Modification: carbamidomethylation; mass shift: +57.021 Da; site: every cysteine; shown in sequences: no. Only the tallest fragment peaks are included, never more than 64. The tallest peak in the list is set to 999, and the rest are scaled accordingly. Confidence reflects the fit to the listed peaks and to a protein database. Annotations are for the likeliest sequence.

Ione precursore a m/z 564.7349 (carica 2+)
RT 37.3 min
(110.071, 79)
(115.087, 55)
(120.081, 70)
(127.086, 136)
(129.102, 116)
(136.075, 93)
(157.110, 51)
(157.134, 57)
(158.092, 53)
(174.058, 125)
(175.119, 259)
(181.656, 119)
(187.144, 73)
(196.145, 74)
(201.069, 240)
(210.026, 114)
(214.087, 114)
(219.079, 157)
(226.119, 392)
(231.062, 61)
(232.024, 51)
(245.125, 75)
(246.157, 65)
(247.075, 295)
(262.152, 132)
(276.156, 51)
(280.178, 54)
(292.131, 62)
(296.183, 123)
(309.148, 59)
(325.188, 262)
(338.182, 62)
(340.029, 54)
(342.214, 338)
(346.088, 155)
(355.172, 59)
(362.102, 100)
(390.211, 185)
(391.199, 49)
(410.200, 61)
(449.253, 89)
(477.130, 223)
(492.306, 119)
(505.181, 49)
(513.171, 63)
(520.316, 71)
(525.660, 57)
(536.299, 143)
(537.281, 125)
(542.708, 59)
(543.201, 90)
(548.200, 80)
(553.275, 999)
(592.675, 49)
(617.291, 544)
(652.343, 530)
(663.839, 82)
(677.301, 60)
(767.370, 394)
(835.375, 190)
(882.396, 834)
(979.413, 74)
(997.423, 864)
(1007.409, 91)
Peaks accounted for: y1 = 175.119 | y2 = 262.152 | y3 = 390.211 | y4 = 553.275 | y5 = 652.343 | y6 = 767.370 | y7 = 882.396 | y8 = 997.423 | b2 = 247.075 | b3 = 362.102 | b4 = 477.130 | y1-H2O = 157.110 | y1-NH3 = 158.092 | y2-NH3 = 245.125 | y8-H2O = 979.413 | a2 = 219.079 | int(DD) = 231.062 | int(YQ) = 292.131 | int(DDD) = 346.088 | int(VYQ) = 391.199 | immonium Y = 136.075
Putative peptide: MDDDVYQSR, 99%
Modified residues: none; Theoretical neutral mass: 1127.4553 Da; Error: -0.1 ppm; Backbone bonds with an ion: 8 of 8; Precursor neutral mass: 1127.455 Da; Order not shown by the fragments: none

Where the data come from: The sample is from Mycobacterium tuberculosis H37Rv. The protease used was trypsin. Data were collected on Orbitrap Eclipse.